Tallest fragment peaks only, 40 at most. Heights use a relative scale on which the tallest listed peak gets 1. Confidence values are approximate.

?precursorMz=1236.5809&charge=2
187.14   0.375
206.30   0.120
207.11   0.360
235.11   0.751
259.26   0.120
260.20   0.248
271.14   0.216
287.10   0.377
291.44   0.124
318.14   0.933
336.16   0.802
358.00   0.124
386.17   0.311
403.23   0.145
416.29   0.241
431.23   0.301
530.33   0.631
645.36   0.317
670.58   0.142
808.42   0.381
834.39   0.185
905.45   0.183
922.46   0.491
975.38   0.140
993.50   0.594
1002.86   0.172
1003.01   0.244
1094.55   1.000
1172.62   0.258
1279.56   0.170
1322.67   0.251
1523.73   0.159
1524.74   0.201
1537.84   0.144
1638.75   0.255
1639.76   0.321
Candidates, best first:
* SFTIGDNVDSDNITANYDNGVLK, probability 0.99
Mods: none; Mass error: +0.8 ppm; Bond coverage: 12 of 22; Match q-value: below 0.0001; Measured neutral mass: 2471.147 Da; Residues the ladder does not order: S1-F2, I4-V8, S10-I13, G20-V21, L22-K23
Ion assignments: y10 1094.55; b3-18 318.14; b3 336.16; b2 235.11; y5 530.33; y9 993.50; y8 922.46; y7 808.42; int. GDN 287.10; a2 207.11; y15 13C 1639.76; y6 645.36; int. GDNV 386.17; b4-18 431.23; y15 1638.75; y2 260.20; y4 416.29; int. NGV 271.14; y14 13C 1524.74; b8 834.39; y14 1523.73

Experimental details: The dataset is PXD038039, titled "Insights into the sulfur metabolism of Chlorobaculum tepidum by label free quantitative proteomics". The sample was obtained from Chlorobaculum tepidum TLS. Conditions of this sample: material: whole cell lysate; time: 20 hours post incubation. Digested with trypsin. Fragmentation: HCD.